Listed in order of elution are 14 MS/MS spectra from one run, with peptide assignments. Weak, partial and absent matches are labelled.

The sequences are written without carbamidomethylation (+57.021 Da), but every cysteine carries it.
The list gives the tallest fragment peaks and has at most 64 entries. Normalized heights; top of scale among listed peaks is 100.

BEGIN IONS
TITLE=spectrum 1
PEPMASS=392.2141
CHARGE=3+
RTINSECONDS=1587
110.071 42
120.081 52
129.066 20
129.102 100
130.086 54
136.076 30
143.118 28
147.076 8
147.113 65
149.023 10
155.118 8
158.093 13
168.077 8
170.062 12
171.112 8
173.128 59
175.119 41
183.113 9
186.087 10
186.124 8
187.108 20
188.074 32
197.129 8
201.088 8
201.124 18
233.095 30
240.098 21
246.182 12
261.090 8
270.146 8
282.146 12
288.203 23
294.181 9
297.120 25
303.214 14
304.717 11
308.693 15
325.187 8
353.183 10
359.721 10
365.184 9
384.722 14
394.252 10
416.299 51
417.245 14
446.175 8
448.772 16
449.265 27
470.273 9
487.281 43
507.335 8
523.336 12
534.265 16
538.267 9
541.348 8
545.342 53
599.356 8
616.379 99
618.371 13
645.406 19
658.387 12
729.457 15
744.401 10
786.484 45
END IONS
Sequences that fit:
  MEQGLAELRK | confident
Intensity explained: 44% | Cleavages seen: 8 of 9
Fragment matches:
| m/z | ion |
|---|---|
| 129.102 | y1-H2O |
| 130.086 | y1-NH3 |
| 147.113 | y1 |
| 233.095 | a2 |
| 261.090 | b2 |
| 303.214 | y2 |
| 308.693 | y5^2+ |
| 416.299 | y3 |
| 446.175 | b4 |
| 448.772 | y8-H2O^2+ |
| 449.265 | y8-NH3^2+ |
| 470.273 | AELR internal |
| 545.342 | y4 |
| 599.356 | y5-NH3 |
| 616.379 | y5 |
| 729.457 | y6 |
| 786.484 | y7 |

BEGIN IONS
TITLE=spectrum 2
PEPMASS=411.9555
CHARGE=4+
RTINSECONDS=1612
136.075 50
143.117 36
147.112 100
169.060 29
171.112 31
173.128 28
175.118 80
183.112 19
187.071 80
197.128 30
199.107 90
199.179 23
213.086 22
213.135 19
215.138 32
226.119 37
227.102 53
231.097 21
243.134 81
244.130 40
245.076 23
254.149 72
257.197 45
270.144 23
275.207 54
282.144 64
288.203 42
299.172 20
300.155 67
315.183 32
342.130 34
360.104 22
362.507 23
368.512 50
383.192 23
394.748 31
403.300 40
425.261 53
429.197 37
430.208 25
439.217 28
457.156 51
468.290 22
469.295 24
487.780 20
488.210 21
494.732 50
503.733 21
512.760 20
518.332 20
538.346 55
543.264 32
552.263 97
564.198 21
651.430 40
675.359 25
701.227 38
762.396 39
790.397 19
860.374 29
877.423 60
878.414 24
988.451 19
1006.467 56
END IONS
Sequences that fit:
  EGLELPEDEDDKKK | confident
Intensity explained: 43% | Cleavages seen: 11 of 13
Fragment matches:
| m/z | ion |
|---|---|
| 147.112 | y1 |
| 169.060 | b2-H2O |
| 187.071 | b2 |
| 257.197 | y2-H2O |
| 275.207 | y2 |
| 282.144 | b3-H2O |
| 300.155 | b3 |
| 342.130 | PED internal |
| 360.104 | DED internal |
| 368.512 | y9^3+ |
| 403.300 | y3 |
| 429.197 | b4 |
| 430.208 | y7-H2O^2+ |
| 439.217 | y7^2+ |
| 494.732 | y8-H2O^2+ |
| 503.733 | y8^2+ |
| 518.332 | y4 |
| 552.263 | y9^2+ |
| 701.227 | PEDEDD internal |
| 762.396 | y6 |
| 877.423 | y7 |
| 988.451 | y8-H2O |
| 1006.467 | y8 |

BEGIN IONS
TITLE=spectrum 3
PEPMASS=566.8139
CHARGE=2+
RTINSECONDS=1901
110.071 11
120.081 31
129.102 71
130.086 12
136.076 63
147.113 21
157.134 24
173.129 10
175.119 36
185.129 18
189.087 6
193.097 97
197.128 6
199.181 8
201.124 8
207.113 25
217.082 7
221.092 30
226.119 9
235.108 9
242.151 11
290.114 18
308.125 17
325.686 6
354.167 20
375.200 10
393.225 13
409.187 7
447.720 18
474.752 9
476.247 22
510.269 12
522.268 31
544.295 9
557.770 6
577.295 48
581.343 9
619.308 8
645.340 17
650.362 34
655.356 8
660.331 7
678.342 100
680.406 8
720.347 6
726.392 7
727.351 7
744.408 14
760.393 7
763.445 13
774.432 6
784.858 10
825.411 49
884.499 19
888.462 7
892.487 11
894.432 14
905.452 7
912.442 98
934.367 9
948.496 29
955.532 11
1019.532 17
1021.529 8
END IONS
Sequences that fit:
  IAGFVTHLM(+15.99)K | confident
Intensity explained: 28% | Cleavages seen: 8 of 9
Fragment matches:
| m/z | ion |
|---|---|
| 110.071 | imm(H) |
| 120.081 | imm(F) |
| 129.102 | y1-H2O |
| 130.086 | y1-NH3 |
| 147.113 | y1 |
| 157.134 | a2 |
| 185.129 | b2 |
| 242.151 | b3 |
| 474.752 | y8^2+ |
| 510.269 | y9^2+ |
| 544.295 | y4 |
| 581.343 | y5-CH4SO |
| 645.340 | y5 |
| 680.406 | y6-CH4SO |
| 726.392 | b7 |
| 744.408 | y6 |
| 884.499 | y8-CH4SO |
| 948.496 | y8 |
| 955.532 | y9-CH4SO |
| 1019.532 | y9 |
Probable co-eluting peptide: GYSFTTTAER (2+), giving y1 175.119, b2 221.092, b3 308.125, y3 375.200, y4 476.247, y5 577.295, y6 678.342, y7 825.411, y8 912.442

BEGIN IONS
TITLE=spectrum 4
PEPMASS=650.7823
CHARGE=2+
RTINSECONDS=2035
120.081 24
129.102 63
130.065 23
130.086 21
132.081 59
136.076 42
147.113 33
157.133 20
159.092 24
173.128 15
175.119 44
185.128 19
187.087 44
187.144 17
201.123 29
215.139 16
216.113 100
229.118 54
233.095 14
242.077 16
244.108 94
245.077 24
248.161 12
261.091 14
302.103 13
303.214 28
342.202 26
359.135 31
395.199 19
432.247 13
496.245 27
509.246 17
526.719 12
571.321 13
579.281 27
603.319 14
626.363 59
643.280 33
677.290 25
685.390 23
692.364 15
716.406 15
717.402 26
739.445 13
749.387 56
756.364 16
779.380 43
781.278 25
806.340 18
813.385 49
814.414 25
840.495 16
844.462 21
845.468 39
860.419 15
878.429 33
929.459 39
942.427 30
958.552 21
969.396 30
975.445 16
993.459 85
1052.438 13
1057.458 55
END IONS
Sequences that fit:
  LAM(+15.99)YEWNDDK | likely
  IAM(+15.99)YEWNDDK | unlikely
Fragment matches, taking the likeliest candidate:
| m/z | ion |
|---|---|
| 129.102 | y1-H2O |
| 130.086 | y1-NH3 |
| 136.076 | imm(Y) |
| 147.113 | y1 |
| 157.133 | a2 |
| 159.092 | imm(W) |
| 185.128 | b2 |
| 677.290 | y5 |
| 806.340 | y6 |
| 969.396 | y7 |
| 1052.438 | y8-CH4SO |

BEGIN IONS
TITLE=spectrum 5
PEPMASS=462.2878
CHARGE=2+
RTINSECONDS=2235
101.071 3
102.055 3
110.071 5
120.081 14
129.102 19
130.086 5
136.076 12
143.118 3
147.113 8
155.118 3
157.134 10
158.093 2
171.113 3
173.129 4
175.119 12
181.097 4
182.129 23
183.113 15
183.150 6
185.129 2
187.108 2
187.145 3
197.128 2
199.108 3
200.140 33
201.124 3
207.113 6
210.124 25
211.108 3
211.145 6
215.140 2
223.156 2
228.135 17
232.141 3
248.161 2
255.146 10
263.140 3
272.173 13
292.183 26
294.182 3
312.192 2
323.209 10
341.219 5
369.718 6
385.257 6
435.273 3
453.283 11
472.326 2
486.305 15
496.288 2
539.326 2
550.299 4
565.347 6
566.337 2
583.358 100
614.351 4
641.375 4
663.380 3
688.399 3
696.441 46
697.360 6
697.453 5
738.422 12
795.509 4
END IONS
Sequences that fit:
  QVLPTIPR | confident
Intensity explained: 66% | Cleavages seen: 7 of 7
Fragment matches:
| m/z | ion |
|---|---|
| 101.071 | a1 |
| 158.093 | y1-NH3 |
| 171.113 | PT-CO internal |
| 175.119 | y1 |
| 181.097 | PT-H2O internal |
| 183.150 | LP-CO internal |
| 187.145 | TI-CO internal |
| 197.128 | TI-H2O internal |
| 199.108 | PT internal |
| 200.140 | a2 |
| 210.124 | b2-H2O |
| 211.108 | b2-NH3 |
| 211.145 | LP internal |
| 215.140 | TI internal |
| 228.135 | b2 |
| 255.146 | y2-NH3 |
| 272.173 | y2 |
| 292.183 | y5^2+ |
| 294.182 | LPT-H2O internal |
| 312.192 | LPT internal |
| 323.209 | b3-H2O |
| 341.219 | b3 |
| 385.257 | y3 |
| 453.283 | prec-H2O^2+ |
| 486.305 | y4 |
| 539.326 | b5 |
| 565.347 | y5-H2O |
| 566.337 | y5-NH3 |
| 583.358 | y5 |
| 696.441 | y6 |
| 795.509 | y7 |

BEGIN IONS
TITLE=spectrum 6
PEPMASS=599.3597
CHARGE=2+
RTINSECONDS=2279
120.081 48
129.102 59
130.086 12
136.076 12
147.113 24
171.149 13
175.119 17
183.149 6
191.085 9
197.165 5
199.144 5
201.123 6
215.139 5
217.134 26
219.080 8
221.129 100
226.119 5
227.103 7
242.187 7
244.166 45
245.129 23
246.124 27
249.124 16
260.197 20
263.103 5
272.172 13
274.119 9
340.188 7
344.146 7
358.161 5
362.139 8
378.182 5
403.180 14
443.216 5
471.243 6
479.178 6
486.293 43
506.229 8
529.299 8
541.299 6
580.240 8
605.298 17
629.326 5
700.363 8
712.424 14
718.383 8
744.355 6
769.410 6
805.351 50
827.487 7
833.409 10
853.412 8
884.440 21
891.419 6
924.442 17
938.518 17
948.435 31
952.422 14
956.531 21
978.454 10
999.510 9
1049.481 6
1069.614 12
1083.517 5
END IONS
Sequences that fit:
  KLEPHPHVIK | likely
  KLFRETYLK | unlikely
Fragment matches, taking the likeliest candidate:
| m/z | ion |
|---|---|
| 129.102 | y1-H2O |
| 130.086 | y1-NH3 |
| 147.113 | y1 |
| 242.187 | b2 |
| 260.197 | y2 |
| 827.487 | y7 |
| 938.518 | b8 |
| 956.531 | y8 |
| 1069.614 | y9 |

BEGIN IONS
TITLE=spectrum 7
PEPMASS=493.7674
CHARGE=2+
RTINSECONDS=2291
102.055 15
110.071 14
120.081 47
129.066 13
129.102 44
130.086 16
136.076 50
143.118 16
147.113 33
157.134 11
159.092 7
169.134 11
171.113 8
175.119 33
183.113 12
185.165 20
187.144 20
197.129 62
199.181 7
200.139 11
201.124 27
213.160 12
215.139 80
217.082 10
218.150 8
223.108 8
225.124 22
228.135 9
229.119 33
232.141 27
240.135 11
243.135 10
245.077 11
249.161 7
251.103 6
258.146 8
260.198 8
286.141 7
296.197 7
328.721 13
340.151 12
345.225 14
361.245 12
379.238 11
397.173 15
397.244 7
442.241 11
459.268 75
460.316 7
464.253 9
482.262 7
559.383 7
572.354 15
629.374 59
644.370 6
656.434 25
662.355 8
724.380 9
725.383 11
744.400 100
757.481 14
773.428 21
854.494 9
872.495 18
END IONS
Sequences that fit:
  EIDGINIGR | confident
Intensity explained: 39% | Cleavages seen: 7 of 8
Fragment matches:
| m/z | ion |
|---|---|
| 102.055 | a1 |
| 175.119 | y1 |
| 215.139 | a2 |
| 225.124 | b2-H2O |
| 232.141 | y2 |
| 243.135 | b2 |
| 286.141 | IDG internal |
| 340.151 | b3-H2O |
| 345.225 | y3 |
| 397.173 | b4-H2O |
| 442.241 | y4-NH3 |
| 459.268 | y4 |
| 572.354 | y5 |
| 629.374 | y6 |
| 744.400 | y7 |

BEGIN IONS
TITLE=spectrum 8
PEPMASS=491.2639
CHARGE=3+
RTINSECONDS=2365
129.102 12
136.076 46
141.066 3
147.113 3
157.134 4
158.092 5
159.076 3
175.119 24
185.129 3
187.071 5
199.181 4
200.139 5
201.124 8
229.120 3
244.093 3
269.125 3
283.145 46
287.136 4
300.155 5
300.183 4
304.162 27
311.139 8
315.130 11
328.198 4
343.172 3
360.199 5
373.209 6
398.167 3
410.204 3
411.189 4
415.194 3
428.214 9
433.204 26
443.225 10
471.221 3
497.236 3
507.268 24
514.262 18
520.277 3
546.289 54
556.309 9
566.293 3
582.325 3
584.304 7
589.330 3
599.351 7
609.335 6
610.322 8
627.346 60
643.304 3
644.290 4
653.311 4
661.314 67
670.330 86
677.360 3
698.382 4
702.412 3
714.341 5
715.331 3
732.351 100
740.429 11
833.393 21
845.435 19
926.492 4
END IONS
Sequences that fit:
  AKQDALIADLEER | confident
Intensity explained: 62% | Cleavages seen: 11 of 12
Fragment matches:
| m/z | ion |
|---|---|
| 157.134 | AL-CO internal |
| 158.092 | y1-NH3 |
| 159.076 | DA-CO internal |
| 175.119 | y1 |
| 185.129 | AL internal |
| 187.071 | DA internal |
| 200.139 | b2 |
| 201.124 | DL-CO internal |
| 229.120 | DL internal |
| 244.093 | QD internal |
| 287.136 | y2-NH3 |
| 300.155 | DAL internal |
| 304.162 | y2 |
| 315.130 | QDA internal |
| 328.198 | b3 |
| 415.194 | y3-H2O |
| 428.214 | QDAL internal |
| 433.204 | y3 |
| 443.225 | b4 |
| 497.236 | b5-NH3 |
| 514.262 | b5 |
| 546.289 | y4 |
| 599.351 | a6 |
| 609.335 | b6-H2O |
| 610.322 | b6-NH3 |
| 627.346 | b6 |
| 643.304 | y5-H2O |
| 644.290 | y5-NH3 |
| 661.314 | y5 |
| 714.341 | y6-H2O |
| 715.331 | y6-NH3 |
| 732.351 | y6 |
| 740.429 | b7 |
| 845.435 | y7 |
| 926.492 | b9 |

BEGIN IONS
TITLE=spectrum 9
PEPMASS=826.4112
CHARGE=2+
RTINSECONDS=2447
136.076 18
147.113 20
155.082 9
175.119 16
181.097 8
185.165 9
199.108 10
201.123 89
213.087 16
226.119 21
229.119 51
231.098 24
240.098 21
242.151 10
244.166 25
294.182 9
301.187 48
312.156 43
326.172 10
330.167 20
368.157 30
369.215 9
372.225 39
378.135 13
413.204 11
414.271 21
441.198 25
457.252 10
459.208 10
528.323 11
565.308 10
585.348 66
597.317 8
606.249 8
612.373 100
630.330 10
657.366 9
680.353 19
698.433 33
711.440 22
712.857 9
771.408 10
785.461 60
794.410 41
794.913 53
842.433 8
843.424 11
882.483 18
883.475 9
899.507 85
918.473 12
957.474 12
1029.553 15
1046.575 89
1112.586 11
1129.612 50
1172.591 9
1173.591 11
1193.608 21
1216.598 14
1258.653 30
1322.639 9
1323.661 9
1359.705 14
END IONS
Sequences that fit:
  DLTEM(+15.99)FNSLGRPQK | confident
Intensity explained: 65% | Cleavages seen: 11 of 13
Fragment matches:
| m/z | ion |
|---|---|
| 147.113 | y1 |
| 201.123 | a2 |
| 213.087 | TE-H2O internal |
| 226.119 | PQ internal |
| 229.119 | b2 |
| 231.098 | TE internal |
| 312.156 | b3-H2O |
| 330.167 | b3 |
| 372.225 | y3 |
| 378.135 | TEM(+15.99) internal |
| 441.198 | b4-H2O |
| 459.208 | b4 |
| 528.323 | y4 |
| 565.308 | y10-CH4SO^2+ |
| 585.348 | y5 |
| 597.317 | y10^2+ |
| 606.249 | b5 |
| 698.433 | y6 |
| 785.461 | y7 |
| 794.410 | prec-CH4SO^2+ |
| 794.913 | prec-CH4SO^2+ iso1 |
| 882.483 | y8-NH3 |
| 899.507 | y8 |
| 1029.553 | y9-NH3 |
| 1046.575 | y9 |
| 1129.612 | y10-CH4SO |
| 1193.608 | y10 |
| 1216.598 | b11-CH4SO |
| 1258.653 | y11-CH4SO |
| 1322.639 | y11 |
| 1359.705 | y12-CH4SO |

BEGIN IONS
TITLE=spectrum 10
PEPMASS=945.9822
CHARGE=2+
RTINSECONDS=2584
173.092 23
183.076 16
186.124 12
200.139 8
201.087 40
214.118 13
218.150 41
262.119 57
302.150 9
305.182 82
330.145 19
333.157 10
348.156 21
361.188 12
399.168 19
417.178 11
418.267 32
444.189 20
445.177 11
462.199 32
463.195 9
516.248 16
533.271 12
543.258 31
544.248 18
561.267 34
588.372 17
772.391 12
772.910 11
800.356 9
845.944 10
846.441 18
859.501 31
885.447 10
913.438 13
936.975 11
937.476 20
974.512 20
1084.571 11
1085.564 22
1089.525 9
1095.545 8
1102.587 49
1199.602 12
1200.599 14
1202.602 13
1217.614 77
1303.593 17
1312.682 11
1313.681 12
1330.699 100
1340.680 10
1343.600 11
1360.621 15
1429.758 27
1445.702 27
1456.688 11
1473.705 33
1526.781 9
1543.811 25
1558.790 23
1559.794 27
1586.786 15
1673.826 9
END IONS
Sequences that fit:
  EAFNVIDQDRDGIISAK | confident
Intensity explained: 85% | Cleavages seen: 12 of 16
Fragment matches:
| m/z | ion |
|---|---|
| 173.092 | a2 |
| 183.076 | b2-H2O |
| 186.124 | NV-CO internal |
| 200.139 | y2-H2O |
| 201.087 | b2 |
| 214.118 | NV internal |
| 218.150 | y2 |
| 262.119 | FN internal |
| 305.182 | y3 |
| 330.145 | b3-H2O |
| 333.157 | AFN internal |
| 348.156 | b3 |
| 361.188 | FNV internal |
| 418.267 | y4 |
| 444.189 | b4-H2O |
| 445.177 | b4-NH3 |
| 462.199 | b4 |
| 533.271 | a5 |
| 543.258 | b5-H2O |
| 561.267 | b5 |
| 588.372 | y6 |
| 845.944 | y15^2+ |
| 846.441 | y15^2+ iso1 |
| 859.501 | y8 |
| 936.975 | prec-H2O^2+ |
| 937.476 | prec-NH3^2+ |
| 1084.571 | y10-H2O |
| 1085.564 | y10-NH3 |
| 1102.587 | y10 |
| 1199.602 | y11-H2O |
| 1200.599 | y11-H2O iso1 |
| 1217.614 | y11 |
| 1303.593 | b11 |
| 1312.682 | y12-H2O |
| 1313.681 | y12-NH3 |
| 1330.699 | y12 |
| 1343.600 | b12-NH3 |
| 1360.621 | b12 |
| 1429.758 | y13 |
| 1445.702 | a13 |
| 1473.705 | b13 |
| 1526.781 | y14-NH3 |
| 1543.811 | y14 |
| 1558.790 | a14 |
| 1559.794 | a14 iso1 |
| 1586.786 | b14 |
| 1673.826 | b15 |

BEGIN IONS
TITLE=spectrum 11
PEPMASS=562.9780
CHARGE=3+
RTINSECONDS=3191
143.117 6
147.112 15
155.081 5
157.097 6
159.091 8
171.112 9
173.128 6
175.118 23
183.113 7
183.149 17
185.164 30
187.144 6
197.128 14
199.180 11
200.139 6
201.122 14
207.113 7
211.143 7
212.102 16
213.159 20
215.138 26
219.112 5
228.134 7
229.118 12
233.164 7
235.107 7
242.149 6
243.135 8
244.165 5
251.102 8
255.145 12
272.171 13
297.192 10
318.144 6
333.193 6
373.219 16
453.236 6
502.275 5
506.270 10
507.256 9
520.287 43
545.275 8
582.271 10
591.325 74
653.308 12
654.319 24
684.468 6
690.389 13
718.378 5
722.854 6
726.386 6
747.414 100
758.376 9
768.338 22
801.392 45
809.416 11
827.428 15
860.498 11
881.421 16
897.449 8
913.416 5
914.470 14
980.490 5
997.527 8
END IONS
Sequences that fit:
  LVLNGDNTLGVAFTPR | confident
Intensity explained: 54% | Cleavages seen: 9 of 15
Fragment matches:
| m/z | ion |
|---|---|
| 143.117 | LG-CO internal |
| 157.097 | GV internal |
| 171.112 | LG internal |
| 175.118 | y1 |
| 185.164 | a2 |
| 187.144 | TL-CO internal |
| 197.128 | TL-H2O internal |
| 200.139 | LN-CO internal |
| 213.159 | b2 |
| 215.138 | TL internal |
| 219.112 | AF internal |
| 228.134 | LN internal |
| 255.145 | y2-NH3 |
| 272.171 | y2 |
| 373.219 | y3 |
| 502.275 | y4-H2O |
| 520.287 | y4 |
| 591.325 | y5 |
| 690.389 | y6 |
| 747.414 | y7 |
| 809.416 | b8-H2O |
| 827.428 | b8 |
| 860.498 | y8 |
| 997.527 | b10 |
Probable co-eluting peptide: GGPLFFSSWK (2+), giving y1 147.112, b3 212.102, y2 333.193, y4 507.256, y5 654.319, y6 801.392, y7 914.470

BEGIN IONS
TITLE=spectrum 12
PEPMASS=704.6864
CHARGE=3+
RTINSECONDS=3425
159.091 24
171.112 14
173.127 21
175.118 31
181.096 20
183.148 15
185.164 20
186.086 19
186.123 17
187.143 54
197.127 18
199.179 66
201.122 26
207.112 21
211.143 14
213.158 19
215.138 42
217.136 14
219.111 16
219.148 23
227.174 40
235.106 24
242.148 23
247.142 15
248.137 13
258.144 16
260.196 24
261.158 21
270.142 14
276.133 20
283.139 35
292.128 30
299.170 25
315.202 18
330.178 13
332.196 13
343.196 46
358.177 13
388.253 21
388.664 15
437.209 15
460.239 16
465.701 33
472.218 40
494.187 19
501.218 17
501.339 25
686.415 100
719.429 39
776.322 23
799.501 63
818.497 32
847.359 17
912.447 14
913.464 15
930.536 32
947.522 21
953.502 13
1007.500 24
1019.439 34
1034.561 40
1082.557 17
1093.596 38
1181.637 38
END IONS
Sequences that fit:
  YQSDPGQATAYMIGQLQIK | confident
Intensity explained: 30% | Cleavages seen: 12 of 18
Fragment matches:
| m/z | ion |
|---|---|
| 260.196 | y2 |
| 283.139 | PGQ internal |
| 292.128 | b2 |
| 299.170 | IGQ internal |
| 315.202 | y5^2+ |
| 388.253 | y3 |
| 494.187 | b4 |
| 501.339 | y4 |
| 686.415 | y6 |
| 776.322 | b7 |
| 799.501 | y7 |
| 847.359 | b8 |
| 930.536 | y8 |
| 1019.439 | b10 |
| 1093.596 | y9 |

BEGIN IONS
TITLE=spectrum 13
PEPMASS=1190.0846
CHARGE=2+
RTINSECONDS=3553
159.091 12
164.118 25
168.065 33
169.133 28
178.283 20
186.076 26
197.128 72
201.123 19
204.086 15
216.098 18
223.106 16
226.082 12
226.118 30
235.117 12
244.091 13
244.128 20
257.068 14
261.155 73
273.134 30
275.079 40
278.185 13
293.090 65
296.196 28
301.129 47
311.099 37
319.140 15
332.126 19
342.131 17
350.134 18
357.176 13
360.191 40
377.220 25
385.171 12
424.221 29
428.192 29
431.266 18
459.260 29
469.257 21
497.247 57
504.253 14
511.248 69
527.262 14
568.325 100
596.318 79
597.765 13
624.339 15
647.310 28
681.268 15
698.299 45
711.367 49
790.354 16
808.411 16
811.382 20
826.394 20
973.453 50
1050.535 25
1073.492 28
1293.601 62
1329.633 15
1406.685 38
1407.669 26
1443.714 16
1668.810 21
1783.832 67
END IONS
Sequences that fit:
  VPVYHPDEINEIFDSISYNK | confident
Intensity explained: 69% | Cleavages seen: 14 of 19
Fragment matches:
| m/z | ion |
|---|---|
| 169.133 | a2 |
| 197.128 | b2 |
| 201.123 | SI internal |
| 216.098 | NE-CO internal |
| 226.082 | NE-H2O internal |
| 235.117 | HP internal |
| 244.091 | NE internal |
| 244.128 | y2-NH3 |
| 261.155 | y2 |
| 273.134 | YH-CO internal |
| 278.185 | b3-H2O |
| 296.196 | b3 |
| 301.129 | YH internal |
| 332.126 | FDS-H2O internal |
| 342.131 | PDE internal |
| 350.134 | FDS internal |
| 357.176 | EIN internal |
| 360.191 | PVY internal |
| 424.221 | y3 |
| 431.266 | a4 |
| 459.260 | b4 |
| 497.247 | PVYH internal |
| 511.248 | y4 |
| 568.325 | a5 |
| 596.318 | b5 |
| 624.339 | y5 |
| 647.310 | b11^2+ |
| 698.299 | PDEINE internal |
| 711.367 | y6 |
| 808.411 | b7 |
| 826.394 | y7 |
| 973.453 | y8 |
| 1050.535 | b9 |
| 1293.601 | b11 |
| 1329.633 | y11 |
| 1406.685 | b12 |
| 1668.810 | b14 |
| 1783.832 | y15 |

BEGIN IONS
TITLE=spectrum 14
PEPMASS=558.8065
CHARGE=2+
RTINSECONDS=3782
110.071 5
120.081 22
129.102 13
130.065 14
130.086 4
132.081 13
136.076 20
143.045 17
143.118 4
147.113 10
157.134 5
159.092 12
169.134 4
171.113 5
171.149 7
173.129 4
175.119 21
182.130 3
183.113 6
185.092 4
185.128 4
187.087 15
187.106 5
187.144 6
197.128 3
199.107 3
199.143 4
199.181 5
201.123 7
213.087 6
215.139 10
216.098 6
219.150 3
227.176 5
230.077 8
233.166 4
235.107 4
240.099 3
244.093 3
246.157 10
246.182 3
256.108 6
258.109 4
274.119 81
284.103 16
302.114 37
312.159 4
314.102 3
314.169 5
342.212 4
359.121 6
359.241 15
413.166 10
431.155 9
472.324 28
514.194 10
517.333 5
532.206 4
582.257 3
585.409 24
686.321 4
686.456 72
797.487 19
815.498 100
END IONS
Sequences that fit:
  DWETLLLAR | confident
Intensity explained: 64% | Cleavages seen: 7 of 8
Fragment matches:
| m/z | ion |
|---|---|
| 157.134 | LA-CO internal |
| 159.092 | imm(W) |
| 175.119 | y1 |
| 185.128 | LA internal |
| 187.144 | TL-CO internal |
| 197.128 | TL-H2O internal |
| 199.181 | LL-CO internal |
| 215.139 | TL internal |
| 227.176 | LL internal |
| 246.157 | y2 |
| 274.119 | a2 |
| 284.103 | b2-H2O |
| 302.114 | b2 |
| 342.212 | y3-NH3 |
| 359.241 | y3 |
| 431.155 | b3 |
| 472.324 | y4 |
| 514.194 | b4-H2O |
| 532.206 | b4 |
| 585.409 | y5 |
| 686.456 | y6 |
| 797.487 | y7-H2O |
| 815.498 | y7 |

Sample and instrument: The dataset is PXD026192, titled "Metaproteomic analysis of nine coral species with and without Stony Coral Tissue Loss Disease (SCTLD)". Protein cleavage by trypsin. The measurements were made on Orbitrap Fusion Lumos.